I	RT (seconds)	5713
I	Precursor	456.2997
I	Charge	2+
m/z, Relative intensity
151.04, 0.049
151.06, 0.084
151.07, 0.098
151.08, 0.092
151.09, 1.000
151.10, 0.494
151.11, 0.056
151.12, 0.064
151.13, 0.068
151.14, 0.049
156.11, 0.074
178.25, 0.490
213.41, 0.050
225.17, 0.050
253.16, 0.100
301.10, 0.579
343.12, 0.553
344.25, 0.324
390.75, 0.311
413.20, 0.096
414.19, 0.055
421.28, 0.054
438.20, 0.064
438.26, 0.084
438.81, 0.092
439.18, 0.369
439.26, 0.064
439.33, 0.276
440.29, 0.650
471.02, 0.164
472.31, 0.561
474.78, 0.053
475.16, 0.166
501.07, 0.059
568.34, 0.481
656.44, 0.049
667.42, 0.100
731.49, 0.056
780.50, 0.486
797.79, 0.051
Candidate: AAIALQVLI
Confidence: highly likely
Competing matches: AVVGLGAVIL (less likely)
Elemental formula: C43H78N10O11 | Calculated mass: 910.5852 Da | Backbone bonds with an ion: 5 of 8 | Protein match: Importin-7 (IPO7, O95373) | Protein positions: 517-525 | Organism: Homo sapiens | Observed mass: 910.585 Da
Peaks accounted for (first sequence): y3 at 344.25 | y4 at 472.31 | y6 at 656.44 | b5 at 440.29 | b6 at 568.34 | b7 at 667.42 | b8 at 780.50

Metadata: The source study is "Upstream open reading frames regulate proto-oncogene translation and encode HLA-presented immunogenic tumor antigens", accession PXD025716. Taxonomy: Homo sapiens. Sample details: material: CD34-enriched hematopoietic progenitor cells from mobilized blood; clinical group: benign (no hematological malignancy); extract: HLA class I peptides (W6/32 immunoaffinity); method: nano-LC-MS/MS, Orbitrap Fusion Lumos, CID, positive. These are peptides measured without any protease digest. Dissociation method: CID.